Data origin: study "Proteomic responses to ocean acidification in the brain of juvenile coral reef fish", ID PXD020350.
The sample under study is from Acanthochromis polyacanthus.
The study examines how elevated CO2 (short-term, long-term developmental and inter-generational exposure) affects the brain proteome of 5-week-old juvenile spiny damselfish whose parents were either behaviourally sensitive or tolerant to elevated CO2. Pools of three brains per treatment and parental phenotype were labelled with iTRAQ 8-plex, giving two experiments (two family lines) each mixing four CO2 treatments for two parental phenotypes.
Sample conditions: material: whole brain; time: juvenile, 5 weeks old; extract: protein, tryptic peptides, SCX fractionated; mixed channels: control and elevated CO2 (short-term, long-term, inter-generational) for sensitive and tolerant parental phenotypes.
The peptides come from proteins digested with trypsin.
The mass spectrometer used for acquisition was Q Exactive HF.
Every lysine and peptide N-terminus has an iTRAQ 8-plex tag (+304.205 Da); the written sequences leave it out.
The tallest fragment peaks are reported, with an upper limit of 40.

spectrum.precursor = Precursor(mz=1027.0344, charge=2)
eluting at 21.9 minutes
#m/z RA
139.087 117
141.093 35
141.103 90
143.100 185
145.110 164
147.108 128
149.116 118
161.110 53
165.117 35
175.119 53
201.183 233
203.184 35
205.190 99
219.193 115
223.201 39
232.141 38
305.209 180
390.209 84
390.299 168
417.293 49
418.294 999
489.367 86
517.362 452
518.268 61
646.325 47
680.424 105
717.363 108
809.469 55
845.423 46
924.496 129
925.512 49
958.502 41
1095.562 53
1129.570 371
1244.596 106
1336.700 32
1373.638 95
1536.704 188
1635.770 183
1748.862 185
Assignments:
175.119	y1
232.141	y2
390.209	y4
518.268	y5
646.325	y6
717.363	y7
845.423	y8
958.502	y9
1129.570	y11
1244.596	y12
1373.638	y13
1536.704	y14
1635.770	y15
418.294	b1
517.362	b2
680.424	b3
809.469	b4
924.496	b5
1095.562	b7
1336.700	b9
390.299	a1
489.367	a2
305.209	tag ion
Best match: LVYEDGNLQAQQGTGR - 0.99
Formula: C80[13C]7H141N26[15N]O30 | Monoisotopic mass: 2052.0543 Da | Bonds covered: 13 of 15 | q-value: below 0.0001 | Observed mass: 2052.054 Da | Residues whose order the peaks leave open: G6-N7, G13-T14